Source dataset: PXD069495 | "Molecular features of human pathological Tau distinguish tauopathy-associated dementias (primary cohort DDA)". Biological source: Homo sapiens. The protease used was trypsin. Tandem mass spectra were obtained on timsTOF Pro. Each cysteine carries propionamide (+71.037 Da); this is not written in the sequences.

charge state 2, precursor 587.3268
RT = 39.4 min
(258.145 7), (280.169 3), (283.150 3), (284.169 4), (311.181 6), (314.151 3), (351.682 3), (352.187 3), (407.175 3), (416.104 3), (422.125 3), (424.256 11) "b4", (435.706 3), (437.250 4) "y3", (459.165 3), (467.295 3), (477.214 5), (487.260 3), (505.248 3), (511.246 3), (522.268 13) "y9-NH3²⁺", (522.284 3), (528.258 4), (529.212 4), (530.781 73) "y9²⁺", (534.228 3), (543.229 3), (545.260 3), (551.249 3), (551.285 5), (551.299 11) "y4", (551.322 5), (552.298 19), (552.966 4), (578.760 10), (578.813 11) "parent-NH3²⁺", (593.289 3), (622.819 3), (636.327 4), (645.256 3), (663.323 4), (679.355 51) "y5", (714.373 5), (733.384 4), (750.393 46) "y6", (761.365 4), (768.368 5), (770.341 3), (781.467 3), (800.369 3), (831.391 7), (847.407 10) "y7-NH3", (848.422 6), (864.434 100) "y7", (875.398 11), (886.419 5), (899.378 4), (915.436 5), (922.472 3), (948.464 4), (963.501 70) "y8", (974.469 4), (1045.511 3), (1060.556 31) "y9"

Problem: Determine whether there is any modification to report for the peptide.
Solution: Nope.

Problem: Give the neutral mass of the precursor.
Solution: Applying (m/z − 1.00728) × 2 yields 1172.639 Da.

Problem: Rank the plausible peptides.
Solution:
#1 LPVNAQNYVR, probability 99%

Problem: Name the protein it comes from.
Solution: Adenylosuccinate synthetase isozyme 2 (ADSS2, P30520), residues 421 to 430.

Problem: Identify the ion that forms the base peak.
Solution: For m/z 864.434, the assignment is y7: the last 7 residues (NAQNYVR), charge 1+.